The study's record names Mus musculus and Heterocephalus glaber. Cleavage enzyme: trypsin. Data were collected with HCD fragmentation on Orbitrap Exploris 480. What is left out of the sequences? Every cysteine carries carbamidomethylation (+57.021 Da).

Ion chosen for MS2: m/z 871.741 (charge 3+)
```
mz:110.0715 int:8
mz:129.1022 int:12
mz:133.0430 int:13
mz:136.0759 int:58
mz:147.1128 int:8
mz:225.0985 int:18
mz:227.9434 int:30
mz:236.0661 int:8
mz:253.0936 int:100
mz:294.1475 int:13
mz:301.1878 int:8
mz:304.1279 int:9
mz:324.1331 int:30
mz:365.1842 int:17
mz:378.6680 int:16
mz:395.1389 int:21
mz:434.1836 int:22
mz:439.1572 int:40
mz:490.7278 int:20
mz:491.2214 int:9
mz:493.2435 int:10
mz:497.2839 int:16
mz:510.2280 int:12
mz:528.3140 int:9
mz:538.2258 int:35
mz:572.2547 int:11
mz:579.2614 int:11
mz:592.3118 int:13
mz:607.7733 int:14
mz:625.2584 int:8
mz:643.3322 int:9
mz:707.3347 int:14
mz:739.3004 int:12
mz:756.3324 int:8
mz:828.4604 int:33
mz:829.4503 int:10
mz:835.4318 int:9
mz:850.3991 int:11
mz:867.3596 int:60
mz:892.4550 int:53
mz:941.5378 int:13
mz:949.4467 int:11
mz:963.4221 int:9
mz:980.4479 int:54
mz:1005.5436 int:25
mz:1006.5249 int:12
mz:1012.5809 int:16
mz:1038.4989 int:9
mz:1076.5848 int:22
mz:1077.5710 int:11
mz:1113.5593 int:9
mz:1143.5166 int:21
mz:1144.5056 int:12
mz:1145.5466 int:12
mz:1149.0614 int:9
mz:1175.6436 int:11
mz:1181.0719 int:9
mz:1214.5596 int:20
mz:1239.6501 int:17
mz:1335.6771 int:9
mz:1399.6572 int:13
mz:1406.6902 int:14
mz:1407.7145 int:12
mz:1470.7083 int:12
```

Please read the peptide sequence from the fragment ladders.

At charge 3+, a precursor m/z of 871.741 gives a neutral mass of 2612.201 Da.

We read the y series from the C-terminus, starting from water plus a proton (19.018):
y1 147.1128: +128.0950 = K
y2 294.1475: +147.0347 = M(+15.99)
y3 365.1842: +71.0367 = A
y4 493.2435: +128.0593 = Q
y5 592.3118: +99.0683 = V
y6 707.3347: +115.0229 = D
y7 835.4318: +128.0971 = K
y8 892.4550: +57.0232 = G
y9 1005.5436: +113.0886 = L/I
y10 1076.5848: +71.0412 = A
y11 1239.6501: +163.0653 = Y
y13 1470.7083: +231.0582 = a mass that would fit A + C(+57.02)
Between the last y ion and the whole peptide (MH+): 1142.50 = an unread stretch

The b series goes from the N-terminus, and its starting value is a proton (1.007):
b2 253.0936: +252.0863 = a mass that would fit D + H
b3 324.1331: +71.0395 = A
b4 439.1572: +115.0241 = D
b5 538.2258: +99.0686 = V
b6 625.2584: +87.0326 = S
b7 739.3004: +114.0420 = N
b8 867.3596: +128.0592 = Q
b9 980.4479: +113.0883 = L/I
b10 1143.5166: +163.0687 = Y
b11 1214.5596: +71.0430 = A

b 1214.5596 plus y 1239.6501 differs from the neutral mass plus two protons by 160.01 = C(+57.02)

That gives <252.0863>ADVSNQLYACYALGKDVQAM(ox)K; these steps do not settle the rest. L = Leu or Ile.

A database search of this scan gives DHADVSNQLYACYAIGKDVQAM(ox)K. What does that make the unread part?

252.0863: DH, 252.086 by calculation
The peptide's calculated mass is 2612.200 Da.

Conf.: 99%
Peak labels: 110.0715 -> imm. H; 129.1022 -> y1-H2O; 133.0430 -> imm. C(cam); 136.0759 -> imm. Y; 147.1128 -> y1; 225.0985 -> a2; 253.0936 -> b2; 294.1475 -> y2; 301.1878 -> y3-CH4SO; 304.1279 -> b6-H2O^2+; 324.1331 -> b3; 365.1842 -> y3; 395.1389 -> internal YAC; 434.1836 -> b8^2+; 439.1572 -> b4; 490.7278 -> b9^2+; 493.2435 -> y4; 510.2280 -> a5; 528.3140 -> y5-CH4SO; 538.2258 -> b5; 572.2547 -> b10^2+; 592.3118 -> y5; 607.7733 -> b11^2+; 625.2584 -> b6; 707.3347 -> y6; 739.3004 -> b7; 828.4604 -> y8-CH4SO; 835.4318 -> y7; 867.3596 -> b8; 892.4550 -> y8; 941.5378 -> y9-CH4SO; 963.4221 -> b9-NH3; 980.4479 -> b9; 1005.5436 -> y9; 1012.5809 -> y10-CH4SO; 1038.4989 -> y18^2+; 1076.5848 -> y10; 1143.5166 -> b10; 1145.5466 -> y20^2+; 1149.0614 -> y21-CH4SO^2+; 1175.6436 -> y11-CH4SO; 1181.0719 -> y21^2+; 1214.5596 -> b11; 1239.6501 -> y11; 1335.6771 -> y12-CH4SO; 1399.6572 -> y12; 1470.7083 -> y13